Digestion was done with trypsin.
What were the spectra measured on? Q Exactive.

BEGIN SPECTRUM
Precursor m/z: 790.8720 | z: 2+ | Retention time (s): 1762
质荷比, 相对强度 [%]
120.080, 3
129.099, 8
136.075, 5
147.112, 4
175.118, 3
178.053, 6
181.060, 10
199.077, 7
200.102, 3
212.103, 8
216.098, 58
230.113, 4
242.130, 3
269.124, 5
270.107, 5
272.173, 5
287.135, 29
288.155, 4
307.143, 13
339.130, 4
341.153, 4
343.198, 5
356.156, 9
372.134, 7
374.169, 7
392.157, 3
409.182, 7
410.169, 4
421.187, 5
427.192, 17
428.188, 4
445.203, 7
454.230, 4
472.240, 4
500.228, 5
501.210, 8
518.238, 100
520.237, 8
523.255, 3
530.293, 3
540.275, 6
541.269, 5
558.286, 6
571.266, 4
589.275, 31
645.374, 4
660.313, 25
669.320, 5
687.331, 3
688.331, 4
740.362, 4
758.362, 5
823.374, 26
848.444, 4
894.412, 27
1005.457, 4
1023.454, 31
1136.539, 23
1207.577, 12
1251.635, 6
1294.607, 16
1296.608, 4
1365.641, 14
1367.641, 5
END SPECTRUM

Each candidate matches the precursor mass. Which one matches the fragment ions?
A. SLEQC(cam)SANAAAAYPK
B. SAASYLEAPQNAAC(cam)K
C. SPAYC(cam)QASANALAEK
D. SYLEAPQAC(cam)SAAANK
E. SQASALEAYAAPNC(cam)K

E
The matched b and y ions number 1 for A, 3 for B, 1 for C, 1 for D and 20 for E.

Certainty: 99%
Identified fragments:
- 147.112: y1
- 307.143: y2
- 421.187: y3
- 518.238: y4
- 589.275: y5
- 660.313: y6
- 823.374: y7
- 894.412: y8
- 1023.454: y9
- 1136.539: y10
- 1207.577: y11
- 1294.607: y12
- 1365.641: y13
- 216.098: b2
- 287.135: b3
- 374.169: b4
- 445.203: b5
- 558.286: b6
- 687.331: b7
- 758.362: b8
- 500.228: y4-H2O
- 501.210: y4-NH3
- 269.124: b3-H2O
- 270.107: b3-NH3
- 356.156: b4-H2O
- 427.192: b5-H2O
- 540.275: b6-H2O
- 669.320: b7-H2O
- 740.362: b8-H2O
- 530.293: a6
- 200.102: internal QA
- 212.103: internal PN
- 230.113: internal ASA
- 343.198: internal ASAL
- 372.134: internal PNC(cam)
- 136.075: Y immonium